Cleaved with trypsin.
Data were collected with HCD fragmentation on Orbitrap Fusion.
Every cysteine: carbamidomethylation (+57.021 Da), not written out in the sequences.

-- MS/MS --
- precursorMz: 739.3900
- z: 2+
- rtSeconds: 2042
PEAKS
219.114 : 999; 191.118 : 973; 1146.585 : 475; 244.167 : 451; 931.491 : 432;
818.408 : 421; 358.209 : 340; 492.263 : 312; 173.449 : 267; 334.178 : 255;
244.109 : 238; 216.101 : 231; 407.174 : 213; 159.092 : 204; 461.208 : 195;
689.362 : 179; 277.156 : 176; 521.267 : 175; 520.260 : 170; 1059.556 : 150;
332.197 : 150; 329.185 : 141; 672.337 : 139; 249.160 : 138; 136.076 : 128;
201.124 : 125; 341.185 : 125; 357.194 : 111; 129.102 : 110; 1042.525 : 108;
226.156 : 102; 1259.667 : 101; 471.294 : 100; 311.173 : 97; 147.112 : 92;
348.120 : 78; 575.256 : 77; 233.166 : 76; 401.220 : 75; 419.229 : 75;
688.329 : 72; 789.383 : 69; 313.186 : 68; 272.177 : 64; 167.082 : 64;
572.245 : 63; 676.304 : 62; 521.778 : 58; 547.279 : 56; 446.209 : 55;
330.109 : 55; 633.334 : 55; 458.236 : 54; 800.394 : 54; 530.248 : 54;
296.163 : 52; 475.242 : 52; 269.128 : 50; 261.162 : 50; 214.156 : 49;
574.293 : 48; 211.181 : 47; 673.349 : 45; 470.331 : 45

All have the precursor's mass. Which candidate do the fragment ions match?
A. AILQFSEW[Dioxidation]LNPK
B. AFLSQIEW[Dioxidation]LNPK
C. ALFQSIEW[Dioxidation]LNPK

B, sequence AFLSQIEW[Dioxidation]LNPK.

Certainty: 90%
What each peak is: 129.102: y1-H2O+, 147.112: y1+, 159.092: imm. W, 191.118: a2+, 201.124: internal LS, 219.114: b2+, 226.156: y2-H2O+, 233.166: internal FL-CO, 244.167: y2+, 261.162: internal FL, 311.173: internal LSQ-H2O, 329.185: internal LSQ, 330.109: internal EW[Dioxidation]-H2O, 332.197: b3+, 341.185: y3-NH3+, 348.120: internal EW[Dioxidation], 358.209: y3+, 401.220: b4-H2O+, 419.229: b4+, 461.208: internal IEW[Dioxidation], 471.294: y4+, 521.267: y8-H2O++, 574.293: internal IEW[Dioxidation]L, 672.337: y5-NH3+, 689.362: y5+, 800.394: y6-H2O+, 818.408: y6+, 931.491: y7+, 1042.525: y8-NH3+, 1059.556: y8+, 1146.585: y9+, 1259.667: y10+